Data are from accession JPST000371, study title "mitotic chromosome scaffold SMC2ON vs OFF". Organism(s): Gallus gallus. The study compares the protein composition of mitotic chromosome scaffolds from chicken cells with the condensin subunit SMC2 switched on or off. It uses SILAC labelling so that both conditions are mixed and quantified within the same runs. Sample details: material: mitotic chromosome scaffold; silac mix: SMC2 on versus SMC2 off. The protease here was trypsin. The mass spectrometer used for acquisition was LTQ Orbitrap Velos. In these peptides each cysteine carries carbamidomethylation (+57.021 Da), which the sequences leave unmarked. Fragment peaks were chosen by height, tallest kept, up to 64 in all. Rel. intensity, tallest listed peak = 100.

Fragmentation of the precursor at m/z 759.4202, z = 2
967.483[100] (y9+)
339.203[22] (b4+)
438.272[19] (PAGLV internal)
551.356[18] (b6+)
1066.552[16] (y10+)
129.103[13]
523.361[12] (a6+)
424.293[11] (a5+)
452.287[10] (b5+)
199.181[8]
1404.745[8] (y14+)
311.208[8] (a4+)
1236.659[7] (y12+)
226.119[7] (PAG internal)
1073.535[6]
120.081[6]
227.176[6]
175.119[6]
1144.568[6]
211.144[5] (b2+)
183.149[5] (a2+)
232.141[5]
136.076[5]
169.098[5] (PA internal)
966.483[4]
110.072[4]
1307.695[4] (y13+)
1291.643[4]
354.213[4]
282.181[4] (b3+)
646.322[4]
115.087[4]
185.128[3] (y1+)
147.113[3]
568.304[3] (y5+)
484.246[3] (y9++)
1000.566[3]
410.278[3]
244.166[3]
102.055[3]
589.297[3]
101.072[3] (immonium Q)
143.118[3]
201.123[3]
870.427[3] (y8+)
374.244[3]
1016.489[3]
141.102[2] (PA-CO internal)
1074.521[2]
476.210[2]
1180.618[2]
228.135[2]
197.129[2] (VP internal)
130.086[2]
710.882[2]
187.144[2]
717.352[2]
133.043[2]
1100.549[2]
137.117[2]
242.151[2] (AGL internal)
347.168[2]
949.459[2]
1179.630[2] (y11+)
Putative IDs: {"LPAGLVPSTNPSAQR[+10.0083]": "firm, 99%"}
PTMs: a heavy SILAC label on R15
Calculated mass: 1516.8237 Da
Backbone bonds with an ion: 9 of 14
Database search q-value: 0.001
Taxon: Gallus gallus
Stretches of unproven order: S8-N10, P11-Q14